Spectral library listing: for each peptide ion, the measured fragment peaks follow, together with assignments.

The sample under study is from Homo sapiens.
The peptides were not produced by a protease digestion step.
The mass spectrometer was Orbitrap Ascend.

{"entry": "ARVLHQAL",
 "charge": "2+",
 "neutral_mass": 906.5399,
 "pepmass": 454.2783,
 "productMz": [110.071,132.102,136.076,155.082,172.108,182.081,182.093,200.103,203.139,211.119,228.146,266.126,313.187,327.214,331.198,367.139,389.724,412.304,433.219,440.299,445.274,468.257,533.370,549.363,560.332,577.358,594.385,677.421,688.388,705.418,731.432,748.459,759.427,776.455,794.465,808.430,885.518,890.522,907.487,907.559],
 "h": [6,4,1,1,1,2,1,2,2,3,2,2,8,2,2,2,1,4,1,12,2,2,3,27,1,77,33,18,3,100,10,6,6,47,9,5,1,28,6,35],
 "label": ["imm(H)","y1","","","int(QA-CO)","","","int(QA)","y2","b2-NH3","b2","int(HQ)","y3-H2O","b3","y3","","","a4","","b4","parent-H2O++","y4","","a5","b5-NH3","b5","","a6","b6-NH3","b6","","a7","b7-NH3","b7","","","","","",""]}
Confidence in the match: 0.99

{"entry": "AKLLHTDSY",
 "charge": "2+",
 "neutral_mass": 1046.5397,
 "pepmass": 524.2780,
 "productMz": [110.071,129.102,136.076,165.055,169.098,182.082,183.149,186.124,200.140,211.144,215.139,239.114,243.134,269.113,295.213,301.152,313.225,364.234,383.266,539.258,563.367,580.310,604.237,622.248,652.342,667.342,735.331,765.427,779.439,803.453,806.384,830.405,848.414,862.479,866.473,935.419,976.516,1001.543,1029.537,1047.557],
 "h": [2,31,8,5,2,9,6,10,6,3,2,2,2,8,2,2,2,3,2,7,4,3,4,11,17,2,5,8,7,2,7,4,18,100,8,3,5,3,6,20],
 "label": ["imm(H)","","imm(Y)","","","y1","","","b2","","","","","y2","b3-H2O","","b3","int(LLH)","","","b5","","y5-H2O","y5","","","y6","","b7","","","y7-H2O","y7","","b8","","y8","","",""]}
Confidence in the match: 0.99

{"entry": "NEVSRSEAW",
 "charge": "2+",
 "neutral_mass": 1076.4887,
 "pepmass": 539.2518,
 "productMz": [110.071,120.081,129.102,136.076,159.092,166.054,166.086,184.073,188.071,205.097,226.082,244.093,267.109,276.136,281.080,281.113,314.113,343.162,398.190,431.188,487.251,521.201,551.222,565.089,569.232,654.323,682.315,703.242,735.342,766.363,774.283,792.378,796.357,802.370,834.412,856.381,873.407,876.461,911.391,973.444],
 "h": [8,26,9,18,11,8,13,10,53,23,18,19,10,9,9,10,8,11,9,24,13,10,10,8,41,8,34,9,68,10,8,8,17,29,100,14,54,15,33,15],
 "label": ["","","","","imm(W)","","","","","y1","b2-H2O","b2","","y2","","","","b3","","","","","","","","","","","y6","","","","","b7","y7","b8-NH3","b8","","",""]}
Confidence in the match: 0.99

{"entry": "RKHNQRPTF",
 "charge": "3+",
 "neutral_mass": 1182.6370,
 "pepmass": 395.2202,
 "productMz": [110.071,120.081,129.102,136.076,157.109,166.087,231.124,268.656,285.204,340.193,340.524,364.186,404.252,422.264,491.284,501.279,519.279,520.289,535.274,631.324,647.338,648.347,745.367,762.391,777.427,786.420,803.441,820.464,899.452,917.518,973.539,983.527,990.573,1000.556,1001.541,1018.565,1036.577,1138.633,1166.620,1183.645],
 "h": [8,24,5,4,4,11,12,3,9,3,6,5,35,9,8,4,11,9,3,3,5,18,5,24,4,6,14,8,10,3,15,10,25,18,7,8,43,4,24,100],
 "label": ["imm(H)","imm(F)","","","","y1","","b4++","b2","","","y3","b3-H2O","b3","","b8-NH3++","b4-NH3","y4","","y5-NH3","b5-NH3","y5","y6-NH3","y6","","","b6-NH3","b6","y7","b7","","","a8","b8-H2O","b8-NH3","b8","","","","parent"]}
Confidence in the match: 0.99

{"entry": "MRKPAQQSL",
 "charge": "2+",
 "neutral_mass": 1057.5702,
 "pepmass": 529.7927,
 "productMz": [129.102,136.076,182.081,219.134,271.123,288.148,312.192,329.181,356.700,403.704,416.246,480.776,498.274,512.292,520.790,584.335,643.343,650.372,693.378,695.366,712.394,728.406,729.419,823.428,840.451,841.489,843.395,864.450,893.445,909.465,924.526,927.487,942.537,945.492,1041.557,1058.596],
 "h": [7,2,1,2,2,2,1,1,1,2,3,1,2,2,2,3,1,1,1,3,6,1,3,4,5,2,1,2,3,4,3,6,12,5,13,100],
 "label": ["","","","y2","b2-NH3","b2","","y3-H2O","b6++","","b3","","","","parent-H2O++","b5","y6","","","b6-NH3","b6","","","b7-NH3","b7","","","","","b8-H2O","","b8","","","",""]}
Confidence in the match: 0.99